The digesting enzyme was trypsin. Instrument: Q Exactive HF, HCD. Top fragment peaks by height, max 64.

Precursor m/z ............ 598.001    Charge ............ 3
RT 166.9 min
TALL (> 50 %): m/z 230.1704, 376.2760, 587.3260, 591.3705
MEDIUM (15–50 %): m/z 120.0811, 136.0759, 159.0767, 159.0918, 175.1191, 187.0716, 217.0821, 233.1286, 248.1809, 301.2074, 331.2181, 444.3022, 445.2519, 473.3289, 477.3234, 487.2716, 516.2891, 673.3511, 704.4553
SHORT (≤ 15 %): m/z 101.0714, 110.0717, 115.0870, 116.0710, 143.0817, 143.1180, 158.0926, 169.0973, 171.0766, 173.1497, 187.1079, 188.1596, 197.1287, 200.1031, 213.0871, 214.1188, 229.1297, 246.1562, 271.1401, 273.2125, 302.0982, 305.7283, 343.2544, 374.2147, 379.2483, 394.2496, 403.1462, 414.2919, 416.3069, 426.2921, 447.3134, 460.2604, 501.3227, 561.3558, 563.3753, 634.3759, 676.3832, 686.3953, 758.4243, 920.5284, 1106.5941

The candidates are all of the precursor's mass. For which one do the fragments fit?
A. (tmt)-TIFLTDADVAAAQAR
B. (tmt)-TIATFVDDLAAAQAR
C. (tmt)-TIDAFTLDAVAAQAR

The answer is A. Counting the matched b and y ions gives 13 for A, 8 for B and 9 for C.

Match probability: 99%
Peak labels: intact tag at 230.17, b3+ at 591.37, y6+ at 587.33, b2+ at 444.30, y1+ at 175.12, y5+ at 516.29, imm F at 120.08, y4+ at 445.25, b1+ at 331.22, b4+ at 704.46, int(TD) at 217.08, int(DA-CO) at 159.08, int(DA) at 187.07, int(AQ) at 200.10, y1-NH3+ at 158.09, y2-NH3+ at 229.13, int(AA-CO) at 115.09, y7+ at 686.40, y2+ at 246.16, a3+ at 563.38, int(AA) at 143.08, y3+ at 374.21, b6+ at 920.53, int(DAD) at 302.10, int(TDAD) at 403.15, int(AAQ) at 271.14, a2+ at 416.31, imm Q at 101.07, b8+ at 1106.59, int(AAA) at 214.12, b2-H2O+ at 426.29
Likely co-fragmented peptide: (tmt)-AADWLAPYDNAK(tmt)/3 at m/z 598.33, with y1+ at 376.28, y2+ at 447.31, b3+ at 487.27, y3+ at 561.36, b4+ at 673.35, y4+ at 676.38